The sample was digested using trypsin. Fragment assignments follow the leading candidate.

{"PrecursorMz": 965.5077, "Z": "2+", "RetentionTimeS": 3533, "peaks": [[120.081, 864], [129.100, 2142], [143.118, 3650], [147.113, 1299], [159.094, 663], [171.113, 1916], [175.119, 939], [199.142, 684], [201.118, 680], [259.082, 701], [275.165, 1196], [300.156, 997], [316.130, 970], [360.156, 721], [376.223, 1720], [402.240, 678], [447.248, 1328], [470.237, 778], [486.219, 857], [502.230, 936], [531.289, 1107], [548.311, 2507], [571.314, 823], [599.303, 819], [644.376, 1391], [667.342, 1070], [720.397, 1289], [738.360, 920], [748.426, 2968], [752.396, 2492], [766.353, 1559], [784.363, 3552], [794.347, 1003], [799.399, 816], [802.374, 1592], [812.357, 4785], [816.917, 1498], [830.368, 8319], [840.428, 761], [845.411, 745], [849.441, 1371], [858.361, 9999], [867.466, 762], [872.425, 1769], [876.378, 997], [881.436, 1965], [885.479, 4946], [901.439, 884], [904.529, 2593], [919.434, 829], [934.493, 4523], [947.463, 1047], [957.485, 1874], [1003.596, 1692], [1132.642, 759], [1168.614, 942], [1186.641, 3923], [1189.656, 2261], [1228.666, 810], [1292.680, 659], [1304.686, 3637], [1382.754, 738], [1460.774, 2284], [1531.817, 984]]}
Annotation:
ion	m/z
imm(F)	120.081
a(2)	143.118
b(2)	171.113
y(1)	175.119
y(3)	402.240
b(5)	470.237
y(4)	531.289
y(5)	644.376
y(7)	904.529
y(8)	1003.596
y(9)	1132.642
y(10)	1189.656
y(11)	1304.686
y(12)	1460.774
y(13)	1531.817
Rank 1: AVNNAK[Formyl]DGEVFLLENLR
Reliability: fairly high
Elemental formula: C84H136N24O28; Precursor mass error: +2.7 ppm; Share of listed intensity explained: 22%; Cleavages seen: 12 of 16